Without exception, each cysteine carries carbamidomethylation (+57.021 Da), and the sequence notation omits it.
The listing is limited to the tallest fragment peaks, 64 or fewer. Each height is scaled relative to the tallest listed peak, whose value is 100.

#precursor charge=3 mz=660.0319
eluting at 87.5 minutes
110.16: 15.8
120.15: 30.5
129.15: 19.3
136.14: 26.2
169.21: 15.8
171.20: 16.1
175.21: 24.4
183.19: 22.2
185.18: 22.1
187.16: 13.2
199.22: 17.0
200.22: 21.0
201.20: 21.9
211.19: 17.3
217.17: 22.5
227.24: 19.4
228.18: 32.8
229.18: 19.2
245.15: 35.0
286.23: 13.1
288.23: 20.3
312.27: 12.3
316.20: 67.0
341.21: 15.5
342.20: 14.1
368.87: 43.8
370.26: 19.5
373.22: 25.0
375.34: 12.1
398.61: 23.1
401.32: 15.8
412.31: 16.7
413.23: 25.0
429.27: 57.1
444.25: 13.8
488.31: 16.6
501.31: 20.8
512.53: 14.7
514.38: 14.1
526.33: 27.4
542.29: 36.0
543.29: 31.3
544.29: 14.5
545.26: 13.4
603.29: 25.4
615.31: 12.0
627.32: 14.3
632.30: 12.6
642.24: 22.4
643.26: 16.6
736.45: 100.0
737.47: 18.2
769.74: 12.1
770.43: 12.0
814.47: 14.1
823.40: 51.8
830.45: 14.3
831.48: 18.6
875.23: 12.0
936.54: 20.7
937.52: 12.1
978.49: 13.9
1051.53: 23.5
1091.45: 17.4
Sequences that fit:
  [Acetyl]-MAALIQSGLDLSPIITHR | 0.90
Modified residues: acetylation on the N-terminus; Monoisotopic mass: 1977.0717 Da; Mass error: +1.1 ppm; Share of listed intensity explained: 45%; Bond coverage: 13 of 17; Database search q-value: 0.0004; Observed mass: 1977.074 Da; Order not shown by the fragments: M1-A2, Q6-G8, P13-I14
Annotated peaks: 736.45 -> y6, 316.20 -> b3, 429.27 -> b4, 823.40 -> y7, 368.87 -> y6^2+, 542.29 -> b5, 245.15 -> b2, 526.33 -> y4, 413.23 -> y3, 175.21 -> y1, 1051.53 -> y9, 217.17 -> a2, 936.54 -> y8, 288.23 -> a3, 737.47 -> y6 iso1, 412.31 -> y7^2+, 110.16 -> immonium H, 814.47 -> b8, 312.27 -> y2, 937.52 -> y8 iso1

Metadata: Taxonomy: Salmonella phage SPN3US. The sample: material: cells; medium: M9CA medium with glucose. Proteins were cut into peptides with trypsin. Acquisition was done on Orbitrap Fusion Lumos. Fragments were measured at unit resolution, so match them within 0.5 m/z.